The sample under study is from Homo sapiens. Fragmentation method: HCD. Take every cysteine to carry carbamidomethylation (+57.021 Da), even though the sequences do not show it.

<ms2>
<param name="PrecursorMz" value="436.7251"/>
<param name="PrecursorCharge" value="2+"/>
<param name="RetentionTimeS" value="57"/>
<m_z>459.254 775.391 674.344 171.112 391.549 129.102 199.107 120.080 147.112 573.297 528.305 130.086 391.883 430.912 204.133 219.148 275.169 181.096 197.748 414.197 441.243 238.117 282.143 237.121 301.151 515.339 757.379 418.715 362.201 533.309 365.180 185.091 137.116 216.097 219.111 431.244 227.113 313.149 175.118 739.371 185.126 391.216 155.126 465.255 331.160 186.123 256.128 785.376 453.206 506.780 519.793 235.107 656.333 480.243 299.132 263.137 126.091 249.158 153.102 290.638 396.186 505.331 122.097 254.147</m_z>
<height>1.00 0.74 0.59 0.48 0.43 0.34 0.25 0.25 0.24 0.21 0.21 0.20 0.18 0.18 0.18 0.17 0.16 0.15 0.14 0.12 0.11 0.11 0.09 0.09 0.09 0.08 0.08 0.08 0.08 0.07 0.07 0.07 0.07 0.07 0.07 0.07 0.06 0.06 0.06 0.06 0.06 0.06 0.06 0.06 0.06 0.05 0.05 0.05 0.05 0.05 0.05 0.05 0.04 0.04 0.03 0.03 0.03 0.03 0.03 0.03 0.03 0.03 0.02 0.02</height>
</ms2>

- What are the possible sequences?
  PTTNPSAGK
Est. probability: 99%
Lower-ranked matches: none found

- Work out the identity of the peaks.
  147.112 is y1+; 204.133 is y2+; 275.169 is y3+; 362.201 is y4+; 459.254 is y5+; 573.297 is y6+; 674.344 is y7+; 775.391 is y8+; 199.107 is b2+; 414.197 is b4+; 129.102 is y1-H2O+; 130.086 is y1-NH3+; 186.123 is y2-H2O+; 441.243 is y5-H2O+; 656.333 is y7-H2O+; 757.379 is y8-H2O+; 181.096 is b2-H2O+; 282.143 is b3-H2O+; 396.186 is b4-H2O+; 171.112 is a2+; 185.091 is internal PS; 216.097 is internal TN; 238.117 is internal PSA-H2O; 256.128 is internal PSA; 299.132 is internal NPS; 313.149 is internal TNP

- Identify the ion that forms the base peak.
  The peak at m/z 459.254 comes from y5+, that is, the last 5 residues (PSAGK), charge 1+.

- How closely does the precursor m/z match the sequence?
  Taking 436.7272 as the calculated m/z, the error equals -4.9 ppm.